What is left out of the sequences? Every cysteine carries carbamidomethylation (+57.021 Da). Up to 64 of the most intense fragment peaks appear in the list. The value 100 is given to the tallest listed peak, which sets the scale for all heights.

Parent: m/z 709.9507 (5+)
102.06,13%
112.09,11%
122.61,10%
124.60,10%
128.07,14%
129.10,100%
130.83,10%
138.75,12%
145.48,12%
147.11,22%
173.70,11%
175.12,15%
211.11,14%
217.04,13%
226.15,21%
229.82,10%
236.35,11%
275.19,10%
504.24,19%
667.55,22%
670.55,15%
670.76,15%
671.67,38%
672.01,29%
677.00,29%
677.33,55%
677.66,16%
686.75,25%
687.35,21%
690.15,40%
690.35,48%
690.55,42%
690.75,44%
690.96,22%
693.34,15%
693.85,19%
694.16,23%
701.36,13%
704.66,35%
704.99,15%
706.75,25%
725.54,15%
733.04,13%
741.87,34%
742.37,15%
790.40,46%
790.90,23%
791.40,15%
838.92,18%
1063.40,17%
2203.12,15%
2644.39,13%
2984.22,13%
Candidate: not identified

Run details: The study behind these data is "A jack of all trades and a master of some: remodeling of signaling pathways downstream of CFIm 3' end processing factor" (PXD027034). Taxon: Homo sapiens. Sample details: material: cultured cells (cell line). Instrument used: Q Exactive HF. Low-resolution MS/MS; allow 0.5 m/z on fragment masses.